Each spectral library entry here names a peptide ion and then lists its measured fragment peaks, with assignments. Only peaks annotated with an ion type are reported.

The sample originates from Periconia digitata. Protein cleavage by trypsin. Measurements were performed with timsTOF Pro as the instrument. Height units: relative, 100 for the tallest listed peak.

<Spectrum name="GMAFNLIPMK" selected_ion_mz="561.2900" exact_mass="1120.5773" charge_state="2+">
<mass>933.516 862.480 715.407 375.201 601.368 446.235 488.285 260.105 698.378 730.359 278.151 916.488 552.781 504.194 341.214 616.288</mass>
<RelativeIntensity>100 91 86 81 25 23 21 18 10 7 6 6 6 5 3 3</RelativeIntensity>
<label>"y8" "y7" "y6" "y3" "y5" "AFNL internal" "y4" "b3" "y6-NH3" "b7-NH3" "y2" "y8-NH3" "prec-NH3^2+" "b5-NH3" "NLI internal" "b6-H2O"</label>
</Spectrum>
Chance of being right: 0.99

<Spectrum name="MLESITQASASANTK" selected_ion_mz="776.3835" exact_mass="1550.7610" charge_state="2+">
<mass>1551.758 978.480 749.376 877.436 678.338 556.277 1307.631 443.189 654.313 574.281 767.371 1178.601 874.425 461.197 1091.564 546.290 675.327 374.169 860.399 433.236 591.304 520.272 803.388 961.453 710.866 657.318 731.352 944.453 502.258 856.421 1161.567 1289.621 1074.558 481.239</mass>
<RelativeIntensity>100 65 35 26 20 17 15 14 14 12 11 11 9 8 8 8 7 7 6 6 6 5 5 5 4 4 3 3 2 2 2 2 2 2</RelativeIntensity>
<label>"prec" "y10" "y8" "y9" "y7" "b5-H2O" "y13" "b4-H2O" "y13^2+" "b5" "prec-H2O^2+" "y12" "b8" "b4" "y11" "y11^2+" "b6" "b3" "y9-NH3" "y4" "y6" "y5" "b7" "b9" "y14^2+" "b6-H2O" "y8-H2O" "b9-NH3" "y5-H2O" "b8-H2O" "y12-NH3" "y13-H2O" "y11-NH3" "y10-NH3^2+"</label>
</Spectrum>
Chance of being right: 0.99

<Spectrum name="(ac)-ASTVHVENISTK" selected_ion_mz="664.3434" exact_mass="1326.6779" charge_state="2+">
<mass>1327.674 927.482 790.426 993.495 538.258 880.407 691.356 1026.549 637.329 335.185 607.820 766.364 383.189 284.120 1080.529 562.319 1062.519</mass>
<RelativeIntensity>100 17 7 5 5 5 4 3 3 2 2 2 2 2 1 1 1</RelativeIntensity>
<label>"prec" "y8" "y7" "b9" "b5" "b8" "y6" "y9" "b6" "y3" "y11^2+" "b7" "b4-H2O" "b3-H2O" "b10" "y5" "b10-H2O"</label>
</Spectrum>
Chance of being right: 0.99

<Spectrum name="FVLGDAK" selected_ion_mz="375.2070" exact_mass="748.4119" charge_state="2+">
<mass>503.276 602.345 390.195 333.173 286.135 485.274 247.138 385.202</mass>
<RelativeIntensity>100 48 26 7 5 1 1 1</RelativeIntensity>
<label>"y5" "y6" "y4" "y3" "LGD internal" "y5-H2O" "b2" "VLGD internal"</label>
</Spectrum>
Chance of being right: 0.99